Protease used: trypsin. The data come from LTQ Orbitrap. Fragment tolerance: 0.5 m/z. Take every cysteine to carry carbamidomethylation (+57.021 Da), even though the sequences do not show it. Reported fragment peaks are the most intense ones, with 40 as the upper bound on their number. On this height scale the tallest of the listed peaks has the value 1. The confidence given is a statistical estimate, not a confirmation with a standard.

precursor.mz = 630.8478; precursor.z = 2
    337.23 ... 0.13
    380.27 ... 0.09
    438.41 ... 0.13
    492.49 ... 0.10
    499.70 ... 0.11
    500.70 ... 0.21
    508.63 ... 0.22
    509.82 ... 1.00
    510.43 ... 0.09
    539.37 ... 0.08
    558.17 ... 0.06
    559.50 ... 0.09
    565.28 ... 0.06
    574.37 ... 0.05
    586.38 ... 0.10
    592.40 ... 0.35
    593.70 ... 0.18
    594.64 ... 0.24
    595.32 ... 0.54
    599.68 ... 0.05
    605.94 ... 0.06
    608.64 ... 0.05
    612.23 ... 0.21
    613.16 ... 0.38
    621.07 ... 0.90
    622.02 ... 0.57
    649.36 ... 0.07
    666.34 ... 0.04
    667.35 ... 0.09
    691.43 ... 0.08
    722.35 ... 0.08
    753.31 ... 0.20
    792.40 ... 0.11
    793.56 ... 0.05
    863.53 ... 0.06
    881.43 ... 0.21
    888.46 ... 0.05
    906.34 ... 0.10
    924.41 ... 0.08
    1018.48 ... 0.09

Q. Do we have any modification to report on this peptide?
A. Yes, this peptide has a heavy SILAC label on K11.

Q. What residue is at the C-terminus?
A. K (lysine).

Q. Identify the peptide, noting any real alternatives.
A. IEHQTITTPSK[Label:13C(6)] - near certain, 99%

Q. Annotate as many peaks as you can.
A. 337.23 -> y3; 380.27 -> b3; 438.41 -> y4; 509.82 -> y9++; 539.37 -> y5; 565.28 -> y10-H2O++; 574.37 -> y10++; 722.35 -> b6; 753.31 -> y7; 863.53 -> y8-H2O; 881.43 -> y8; 906.34 -> b8-H2O; 924.41 -> b8; 1018.48 -> y9

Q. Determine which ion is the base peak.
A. The signal at m/z 509.82 corresponds to y9++, namely the last 9 residues (HQTITTPSK), charge 2+.

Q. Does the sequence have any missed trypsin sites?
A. Zero.

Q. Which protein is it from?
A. Replication factor C subunit 3 (Rfc3, Q8R323), residues 69 to 79.